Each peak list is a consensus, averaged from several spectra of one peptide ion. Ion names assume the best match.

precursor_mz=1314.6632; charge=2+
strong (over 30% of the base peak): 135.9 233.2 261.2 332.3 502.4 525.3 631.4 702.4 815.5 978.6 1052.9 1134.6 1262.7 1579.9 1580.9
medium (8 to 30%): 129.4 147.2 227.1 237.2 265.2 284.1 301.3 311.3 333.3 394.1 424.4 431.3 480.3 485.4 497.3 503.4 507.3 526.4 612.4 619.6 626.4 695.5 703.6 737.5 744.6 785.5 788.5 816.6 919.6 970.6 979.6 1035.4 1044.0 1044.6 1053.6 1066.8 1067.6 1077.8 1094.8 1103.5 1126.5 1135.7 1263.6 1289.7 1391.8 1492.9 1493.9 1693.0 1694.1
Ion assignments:
147.2 → y1
261.2 → y2
332.3 → y3
431.3 → y4
502.4 → y5
631.4 → y6
702.4 → y7
815.5 → y8
978.6 → y9
1077.8 → y10
1134.6 → y11
1262.7 → y12
1391.8 → y13
1492.9 → y14
1579.9 → y15
1693.0 → y16
1052.9 → y20(2+)
424.4 → b3
525.3 → b4
485.4 → y5-NH3
507.3 → b4-H2O
919.6 → b8-NH3
233.2 → a2
497.3 → a4
526.4 → b4 iso1
703.6 → y7 iso1
816.6 → y8 iso1
979.6 → y9 iso1
1135.7 → y11 iso1
1263.6 → y12 iso1
1493.9 → y14 iso1
1580.9 → y15 iso1
1694.1 → y16 iso1
Candidate: IFYTPEGQLSTEQGVYIAEAVANK (confident)
Mods: none
Chemical formula: C119H182N28O39
Calculated monoisotopic mass: 2627.3119 Da

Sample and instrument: Origin (species): Zea mays. The data were collected using HCD fragmentation. The fragment scans are low resolution (about ±0.5 m/z).